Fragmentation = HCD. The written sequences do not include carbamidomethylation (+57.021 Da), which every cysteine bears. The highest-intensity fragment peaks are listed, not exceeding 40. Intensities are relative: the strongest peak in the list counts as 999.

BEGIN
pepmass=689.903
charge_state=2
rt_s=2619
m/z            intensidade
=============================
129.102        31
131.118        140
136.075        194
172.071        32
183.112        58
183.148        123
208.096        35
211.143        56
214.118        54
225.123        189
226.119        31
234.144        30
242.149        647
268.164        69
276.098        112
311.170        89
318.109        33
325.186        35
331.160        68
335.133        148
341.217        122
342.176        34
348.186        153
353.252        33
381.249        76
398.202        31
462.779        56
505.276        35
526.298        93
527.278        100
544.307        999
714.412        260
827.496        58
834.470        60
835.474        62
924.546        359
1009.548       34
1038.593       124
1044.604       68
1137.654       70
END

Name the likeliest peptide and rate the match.
1. IQVNPLGIPVNSK (99%)

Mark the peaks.
y2 +SK: 234.144
y3 +N: 348.186
y5 +PV: 544.307
y7 +GI: 714.412
y8 +L: 827.496
y9 +P: 924.546
y9++: 462.779
y10 +N: 1038.593
y11 +V: 1137.654
b2 +IQ: 242.149
b3 +V: 341.217
y1-H2O: 129.102
y3-NH3: 331.160
y5-H2O: 526.298
y5-NH3: 527.278
b2-NH3: 225.123
int PL-CO: 183.148
int PL: 211.143
int VN: 214.118
int PLG: 268.164
int VNP: 311.170
int NPL: 325.186
int QVN: 342.176
int PLGI: 381.249
int PVNS: 398.202